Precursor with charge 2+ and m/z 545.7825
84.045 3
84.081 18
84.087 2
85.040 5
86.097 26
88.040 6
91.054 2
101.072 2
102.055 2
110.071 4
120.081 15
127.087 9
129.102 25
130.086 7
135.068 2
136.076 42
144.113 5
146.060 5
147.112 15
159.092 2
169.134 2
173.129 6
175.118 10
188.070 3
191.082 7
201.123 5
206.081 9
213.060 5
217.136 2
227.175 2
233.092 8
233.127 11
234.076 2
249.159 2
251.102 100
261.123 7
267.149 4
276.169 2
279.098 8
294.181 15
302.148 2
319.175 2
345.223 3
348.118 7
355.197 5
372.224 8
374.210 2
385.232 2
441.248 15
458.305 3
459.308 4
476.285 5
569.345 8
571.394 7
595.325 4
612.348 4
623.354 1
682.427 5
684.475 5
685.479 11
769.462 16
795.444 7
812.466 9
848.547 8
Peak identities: 147.112 (y1 +K), 294.181 (y2 +F), 441.248 (y3 +F), 612.348 (y4 +K[Carbamyl]), 812.466 (y6 +SL), 279.098 (b2 +DY), 129.102 (y1-H2O), 130.086 (y1-NH3), 276.169 (y2-H2O), 595.325 (y4-NH3), 795.444 (y6-NH3), 348.118 (b3-H2O), 88.040 (a1), 251.102 (a2), 173.129 (int(SL-CO)), 201.123 (int(SL)), 319.175 (int(K[Carbamyl]F)), 372.224 (int(SLK[Carbamyl])), 84.081 (imm K-NH3), 86.097 (imm L/I), 120.081 (imm F), 136.076 (imm Y)
ID: DYSLK[Carbamyl]FFK
How sure: 0.85
Alternative assignments: n/a
Modified residues: carbamylation on K5 | Calculated mass: 1089.5495 Da | Bonds covered: 5 of 7 | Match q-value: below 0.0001 | Organism: Dreissena polymorpha | Measured neutral mass: 1089.550 Da | Residues whose order the peaks leave open: D1-Y2, S3-L4

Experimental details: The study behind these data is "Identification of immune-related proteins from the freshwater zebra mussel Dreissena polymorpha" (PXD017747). organism=Dreissena polymorpha. Cleaved with trypsin. These spectra were measured on Q Exactive HF.